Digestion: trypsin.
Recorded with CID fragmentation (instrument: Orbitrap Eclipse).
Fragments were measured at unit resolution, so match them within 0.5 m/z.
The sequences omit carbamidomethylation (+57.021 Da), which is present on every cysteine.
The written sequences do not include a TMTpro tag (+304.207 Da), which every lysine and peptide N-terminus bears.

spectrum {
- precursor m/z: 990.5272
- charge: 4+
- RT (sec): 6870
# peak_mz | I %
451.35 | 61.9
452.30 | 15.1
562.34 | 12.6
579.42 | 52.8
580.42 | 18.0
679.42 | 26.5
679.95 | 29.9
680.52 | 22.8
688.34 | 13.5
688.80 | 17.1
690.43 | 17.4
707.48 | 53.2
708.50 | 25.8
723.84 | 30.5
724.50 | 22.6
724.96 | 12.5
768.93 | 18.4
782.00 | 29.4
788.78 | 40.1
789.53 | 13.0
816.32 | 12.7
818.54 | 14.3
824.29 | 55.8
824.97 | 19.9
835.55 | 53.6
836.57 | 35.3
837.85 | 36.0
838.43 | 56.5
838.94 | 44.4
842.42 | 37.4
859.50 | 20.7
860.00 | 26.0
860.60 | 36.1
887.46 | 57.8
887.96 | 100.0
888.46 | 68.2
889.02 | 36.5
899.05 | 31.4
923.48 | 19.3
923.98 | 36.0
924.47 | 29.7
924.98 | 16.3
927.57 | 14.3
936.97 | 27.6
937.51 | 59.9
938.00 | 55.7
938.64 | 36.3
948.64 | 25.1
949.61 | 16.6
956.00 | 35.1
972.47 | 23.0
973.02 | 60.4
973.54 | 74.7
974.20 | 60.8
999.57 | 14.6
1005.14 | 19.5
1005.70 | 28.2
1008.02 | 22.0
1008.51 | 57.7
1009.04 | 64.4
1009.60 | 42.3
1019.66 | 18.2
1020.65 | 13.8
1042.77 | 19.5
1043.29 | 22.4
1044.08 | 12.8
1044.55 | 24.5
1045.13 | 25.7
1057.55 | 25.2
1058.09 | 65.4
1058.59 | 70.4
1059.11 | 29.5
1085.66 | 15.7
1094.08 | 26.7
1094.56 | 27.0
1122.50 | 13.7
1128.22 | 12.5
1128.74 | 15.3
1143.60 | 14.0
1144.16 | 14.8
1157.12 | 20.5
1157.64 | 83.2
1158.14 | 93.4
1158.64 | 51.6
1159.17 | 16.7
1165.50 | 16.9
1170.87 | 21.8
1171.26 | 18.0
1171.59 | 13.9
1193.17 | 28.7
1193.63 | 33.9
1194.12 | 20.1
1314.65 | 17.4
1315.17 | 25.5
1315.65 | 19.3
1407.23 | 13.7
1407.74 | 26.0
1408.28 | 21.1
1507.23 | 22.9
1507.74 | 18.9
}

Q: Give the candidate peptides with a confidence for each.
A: AVDPEDTETLADLVVAAVQAANENAQALQQQK, 99%

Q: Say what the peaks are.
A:
y1: 451.35
y1 13C: 452.30
a3 or y2-NH3: 562.34
y2: 579.42
y2 13C: 580.42
y3-NH3: 690.43
y3: 707.48
y3 13C: 708.50
b5: 816.32
y4-NH3: 818.54
y4: 835.55
y4 13C: 836.57
y13 2+: 859.50
y5: 948.64
y5 13C: 949.61
b16 2+: 972.47
b17 2+: 1008.02
y6: 1019.66
y6 13C: 1020.65
y17 2+: 1044.55
b18 2+: 1057.55
y18 2+: 1094.08
b8-H2O or y19 2+: 1143.60
b20 2+: 1157.12

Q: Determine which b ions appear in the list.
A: b5, b16, b17, b18 and b20.

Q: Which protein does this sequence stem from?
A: Nucleoid-associated protein KY5_4283 (KY5_4283, A0A291QC68), residues 64 to 95.

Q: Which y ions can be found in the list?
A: y1, y2, y3, y4, y5, y6, y13, y17 and y18.

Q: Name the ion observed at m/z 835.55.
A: Peak at m/z 835.55, assigned y4: the last 4 residues (QQQK), charge 1+.